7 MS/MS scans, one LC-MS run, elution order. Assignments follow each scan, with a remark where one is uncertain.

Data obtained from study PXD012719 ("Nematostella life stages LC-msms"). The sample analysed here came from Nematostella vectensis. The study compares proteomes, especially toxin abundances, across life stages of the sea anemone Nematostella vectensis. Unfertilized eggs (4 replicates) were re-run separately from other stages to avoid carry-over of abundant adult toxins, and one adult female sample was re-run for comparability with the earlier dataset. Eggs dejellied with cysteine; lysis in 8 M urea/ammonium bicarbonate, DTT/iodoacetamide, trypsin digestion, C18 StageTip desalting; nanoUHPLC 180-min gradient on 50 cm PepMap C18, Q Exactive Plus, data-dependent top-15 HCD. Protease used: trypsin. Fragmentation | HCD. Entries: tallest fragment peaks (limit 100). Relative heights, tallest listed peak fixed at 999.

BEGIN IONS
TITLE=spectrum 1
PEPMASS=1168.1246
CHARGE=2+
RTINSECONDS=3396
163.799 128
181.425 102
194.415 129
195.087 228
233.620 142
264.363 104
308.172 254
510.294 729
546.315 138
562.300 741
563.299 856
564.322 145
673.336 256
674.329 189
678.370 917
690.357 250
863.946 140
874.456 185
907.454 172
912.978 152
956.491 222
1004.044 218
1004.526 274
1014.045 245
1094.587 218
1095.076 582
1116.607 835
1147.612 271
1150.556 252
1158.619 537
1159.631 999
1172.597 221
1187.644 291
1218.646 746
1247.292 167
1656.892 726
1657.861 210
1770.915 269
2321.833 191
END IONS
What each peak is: 195.087: b2 | 308.172: b3 | 510.294: y4 | 546.315: b5-H2O | 564.322: b5 | 678.370: b6 | 912.978: b17++ | 956.491: b18++ | 1004.044: b19-H2O++ | 1004.526: b19-NH3++ | 1014.045: y18++ | 1094.587: b20++ | 1116.607: y10 | 1147.612: b10 | 1158.619: precursor-H2O++ | 1187.644: y11 | 1218.646: b11 | 1656.892: y15 | 1770.915: y16
Match: HGLKQNPC[+57.0215]VLAPTTAHVSLYK at M+1 (confidence 90%)
Modifications: carbamidomethylation on C8 | Chemical formula: C104H168N30O29S

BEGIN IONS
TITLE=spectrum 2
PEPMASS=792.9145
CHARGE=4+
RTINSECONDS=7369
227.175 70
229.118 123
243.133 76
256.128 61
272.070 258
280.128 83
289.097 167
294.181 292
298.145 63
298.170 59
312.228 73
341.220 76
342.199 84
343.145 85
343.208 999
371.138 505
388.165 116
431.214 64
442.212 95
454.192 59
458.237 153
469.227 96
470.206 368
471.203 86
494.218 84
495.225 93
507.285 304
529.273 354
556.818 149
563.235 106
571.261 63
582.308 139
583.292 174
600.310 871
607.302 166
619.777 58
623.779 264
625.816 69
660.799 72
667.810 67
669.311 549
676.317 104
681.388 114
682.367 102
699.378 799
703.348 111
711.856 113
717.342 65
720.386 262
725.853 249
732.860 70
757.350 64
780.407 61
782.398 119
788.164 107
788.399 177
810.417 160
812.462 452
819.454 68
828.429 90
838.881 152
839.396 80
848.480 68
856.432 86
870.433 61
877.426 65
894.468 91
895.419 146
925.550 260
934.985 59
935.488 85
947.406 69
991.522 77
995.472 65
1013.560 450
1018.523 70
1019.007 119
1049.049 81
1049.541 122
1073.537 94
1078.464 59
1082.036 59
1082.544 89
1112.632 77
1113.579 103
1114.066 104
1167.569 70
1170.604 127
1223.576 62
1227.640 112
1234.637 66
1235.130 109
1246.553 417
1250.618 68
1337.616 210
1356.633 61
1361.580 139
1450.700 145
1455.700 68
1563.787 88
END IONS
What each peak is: 272.070: b2-NH3 | 289.097: b2 | 294.181: y2 | 312.228: int. VVL | 371.138: b3-NH3 | 388.165: b3 | 469.227: b4-H2O | 470.206: b4-NH3 | 494.218: int. VPC[+57.0215]H | 507.285: y8++ | 556.818: y9++ | 582.308: b5-H2O | 583.292: b5-NH3 | 600.310: b5 | 607.302: int. PC[+57.0215]HVL | 681.388: b6-H2O | 682.367: b6-NH3 | 699.378: b6 | 720.386: y25++++ | 780.407: y20+++ | 788.164: precursor-NH3++++ | 810.417: b7-H2O | 828.429: b7 | 856.432: y22+++ | 934.985: y16++ | 935.488: y16++ isotope | 991.522: y17++ | 1013.560: y8 | 1019.007: b18-H2O++ | 1049.049: y18++ | 1049.541: y18++ isotope | 1112.632: y9 | 1113.579: y19++ | 1167.569: b10-H2O | 1227.640: y10 | 1234.637: y21++ | 1235.130: y21++ isotope
Match: QC[+57.0215]VVLVELEDLNGKENVDVPC[+57.0215]HVLIKF at M+2 (confidence 70%) or QC[+57.0215]VVLVELEDLN[+0.9840]GKENVDVPC[+57.0215]HVLIKF at M+1 (confidence 25%)
Either deamidation, or the instrument picked a heavier isotope.
Protein: Adenine phosphoribosyltransferase (NEMVEDRAFT_v1g193324, A7STC7)

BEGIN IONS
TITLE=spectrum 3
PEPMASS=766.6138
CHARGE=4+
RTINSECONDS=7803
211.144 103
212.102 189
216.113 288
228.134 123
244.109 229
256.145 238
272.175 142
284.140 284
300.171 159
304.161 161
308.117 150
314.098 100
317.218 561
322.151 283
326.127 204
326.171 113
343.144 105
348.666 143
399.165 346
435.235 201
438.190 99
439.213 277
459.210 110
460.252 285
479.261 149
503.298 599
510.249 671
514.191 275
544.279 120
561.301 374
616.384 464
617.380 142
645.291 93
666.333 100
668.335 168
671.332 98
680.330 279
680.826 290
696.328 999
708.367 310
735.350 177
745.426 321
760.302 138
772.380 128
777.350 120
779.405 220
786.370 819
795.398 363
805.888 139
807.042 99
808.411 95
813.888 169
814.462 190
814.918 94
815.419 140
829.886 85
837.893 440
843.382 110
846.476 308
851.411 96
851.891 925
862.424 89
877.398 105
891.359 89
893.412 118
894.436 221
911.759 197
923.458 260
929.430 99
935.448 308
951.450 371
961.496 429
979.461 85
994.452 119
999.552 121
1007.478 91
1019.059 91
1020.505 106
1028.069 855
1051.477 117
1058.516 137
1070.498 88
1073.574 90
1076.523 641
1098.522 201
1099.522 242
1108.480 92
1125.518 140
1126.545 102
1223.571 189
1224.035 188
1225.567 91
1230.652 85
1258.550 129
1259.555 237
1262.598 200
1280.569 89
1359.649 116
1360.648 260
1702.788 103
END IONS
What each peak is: 212.102: int. PN | 228.134: int. VQ | 256.145: int. PW-CO | 272.175: int. LW-CO | 284.140: int. PW | 300.171: int. LW | 308.117: b3-H2O | 317.218: y3 | 326.127: b3 | 343.144: int. PNM | 348.666: b6++ | 399.165: int. PWD | 438.190: int. WNH | 439.213: b4 | 459.210: int. DTEL | 503.298: y4 | 510.249: b5 | 514.191: int. PWDD | 616.384: y5 | 668.335: a6 | 671.332: y11-H2O++ | 680.330: y11++ | 680.826: b11++ | 696.328: b6 | 745.426: y6 | 777.350: b13-H2O++ | 786.370: b13++ | 795.398: b7 | 843.382: b14-NH3++ | 846.476: y7 | 851.411: y14++ | 851.891: b14++ | 923.458: b8 | 961.496: y8 | 1058.516: y9-H2O | 1076.523: y9 | 1108.480: b18++ | 1125.518: y18-NH3++ | 1223.571: b10 | 1262.598: y10 | 1359.649: y11 | 1360.648: b11 | 1702.788: b14
Match: HGMLAWVQWNHPNMPWDDTELWIGK at M+2 (confidence 99%)
Modifications: none | Chemical formula: C142H197N37O36S2 | Protein: Peptidase S9 prolyl oligopeptidase catalytic domain-containing protein (NEMVEDRAFT_v1g163628, A7RWV1)

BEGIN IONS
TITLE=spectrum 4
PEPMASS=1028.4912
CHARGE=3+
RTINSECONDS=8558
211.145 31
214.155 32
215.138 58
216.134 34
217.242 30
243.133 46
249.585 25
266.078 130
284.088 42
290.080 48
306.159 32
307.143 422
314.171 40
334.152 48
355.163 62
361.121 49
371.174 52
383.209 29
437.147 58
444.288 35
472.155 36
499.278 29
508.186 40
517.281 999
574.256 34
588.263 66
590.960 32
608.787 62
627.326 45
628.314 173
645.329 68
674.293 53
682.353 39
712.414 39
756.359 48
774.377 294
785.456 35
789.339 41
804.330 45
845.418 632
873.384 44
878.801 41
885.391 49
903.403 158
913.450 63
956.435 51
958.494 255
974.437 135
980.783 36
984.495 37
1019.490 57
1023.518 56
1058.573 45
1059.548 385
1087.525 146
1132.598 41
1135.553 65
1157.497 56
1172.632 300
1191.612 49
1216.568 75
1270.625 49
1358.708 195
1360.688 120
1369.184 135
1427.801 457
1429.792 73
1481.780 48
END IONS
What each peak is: 211.145: int. PI | 215.138: int. LT | 243.133: int. LE | 290.080: int. C[+57.0215]E | 306.159: int. FW-CO | 307.143: y2 | 314.171: int. ALE | 334.152: int. FW | 355.163: int. EQP | 371.174: int. PIC[+57.0215] | 437.147: int. C[+57.0215]EF | 508.186: int. AC[+57.0215]EF | 517.281: y4 | 588.263: b5 | 608.787: b11++ | 628.314: y5-NH3 | 645.329: y5 | 756.359: y6-H2O | 774.377: y6 | 804.330: b7 | 845.418: y7 | 885.391: b8-H2O | 903.403: b8 | 956.435: b9-H2O | 958.494: y8 | 974.437: b9 | 1059.548: y9 | 1087.525: b10 | 1172.632: y10 | 1216.568: b11 | 1358.708: y11 | 1369.184: y23++
Match: TQDKDESVALEAC[+57.0215]EFWLTLAEQPIC[+57.0215]K at M+2 (confidence 99%)
Modifications: carbamidomethylation on C13 and carbamidomethylation on C25 | Chemical formula: C134H209N33O46S2

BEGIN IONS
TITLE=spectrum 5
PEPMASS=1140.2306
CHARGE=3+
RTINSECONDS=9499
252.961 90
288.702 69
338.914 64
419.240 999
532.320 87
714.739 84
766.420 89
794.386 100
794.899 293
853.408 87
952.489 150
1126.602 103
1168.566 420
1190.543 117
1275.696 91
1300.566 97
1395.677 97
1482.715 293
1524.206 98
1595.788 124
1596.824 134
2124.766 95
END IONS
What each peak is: 419.240: y3 | 532.320: y4 | 766.420: y6 | 853.408: b16-H2O++ | 952.489: y8 | 1168.566: y10 | 1395.677: y12 | 1482.715: y13 | 1595.788: y14
Match: FKEGC[+57.0215]NINSSLMALGTVISNLSEGESFIPFR at M+1 (confidence 65%) or FKEGC[+57.0215]NIN[+0.9840]SSLMALGTVISNLSEGESFIPFR (confidence 10%) or FKEGC[+57.0215]N[+0.9840]INSSLMALGTVISNLSEGESFIPFR (confidence 10%)
Either deamidation, or the instrument picked a heavier isotope.
Protein: Centromere-associated protein E (NEMVEDRAFT_v1g194682, A7SY31)

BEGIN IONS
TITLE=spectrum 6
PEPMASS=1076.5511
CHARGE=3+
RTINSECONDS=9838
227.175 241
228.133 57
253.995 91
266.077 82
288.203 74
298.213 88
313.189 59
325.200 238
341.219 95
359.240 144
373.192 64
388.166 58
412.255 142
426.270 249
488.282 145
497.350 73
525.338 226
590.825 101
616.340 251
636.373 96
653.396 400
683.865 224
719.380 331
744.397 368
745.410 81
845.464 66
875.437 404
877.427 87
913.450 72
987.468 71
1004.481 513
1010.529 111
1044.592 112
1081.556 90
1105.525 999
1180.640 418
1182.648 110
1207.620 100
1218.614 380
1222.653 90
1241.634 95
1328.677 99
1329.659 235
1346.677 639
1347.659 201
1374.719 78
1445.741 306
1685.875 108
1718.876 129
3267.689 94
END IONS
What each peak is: 227.175: b2 | 228.133: int. QV | 288.203: y2 | 298.213: b3 | 313.189: int. IAQ | 341.219: int. LVQ | 359.240: y3 | 373.192: int. C[+57.0215]LV | 388.166: int. MQQ | 412.255: int. IAQV | 426.270: b4 | 488.282: y4 | 525.338: b5 | 616.340: y5 | 636.373: b6-NH3 | 653.396: b6 | 744.397: y6 | 875.437: y7 | 1004.481: y8 | 1010.529: b9 | 1081.556: b10 | 1105.525: y9 | 1180.640: b11 | 1218.614: y10 | 1329.659: y11-NH3 | 1346.677: y11 | 1445.741: y12
Match: IIAQVQPMEAVWAAC[+57.0215]LVQLTEMQQEALR at M+1 (confidence 99%)
Modifications: carbamidomethylation on C15 | Chemical formula: C141H232N38O42S3 | Protein: Importin-5 (NEMVEDRAFT_v1g235624, A7SKV7)

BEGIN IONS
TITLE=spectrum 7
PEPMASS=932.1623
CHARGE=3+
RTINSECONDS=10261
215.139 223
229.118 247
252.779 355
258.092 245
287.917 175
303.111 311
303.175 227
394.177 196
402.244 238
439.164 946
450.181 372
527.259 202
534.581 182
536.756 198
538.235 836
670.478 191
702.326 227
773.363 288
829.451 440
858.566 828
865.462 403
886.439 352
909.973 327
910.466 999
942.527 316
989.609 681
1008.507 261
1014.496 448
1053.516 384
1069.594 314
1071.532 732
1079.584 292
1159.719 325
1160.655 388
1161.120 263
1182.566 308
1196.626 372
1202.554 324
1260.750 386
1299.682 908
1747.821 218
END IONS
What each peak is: 527.259: b10-H2O++ | 670.478: y6 | 773.363: b7 | 858.566: y8 | 886.439: b8 | 989.609: y9 | 1014.496: b9 | 1053.516: b10-H2O | 1071.532: b10 | 1159.719: y11 | 1202.554: b11 | 1260.750: y12
Match: SRNEANTIQGMMSLTGLMTSLALLLK at M+1 (confidence 90%)
Modifications: none | Chemical formula: C118H209N33O38S3 | Protein: Tubulin-specific chaperone D (NEMVEDRAFT_v1g123924, A7SMP4)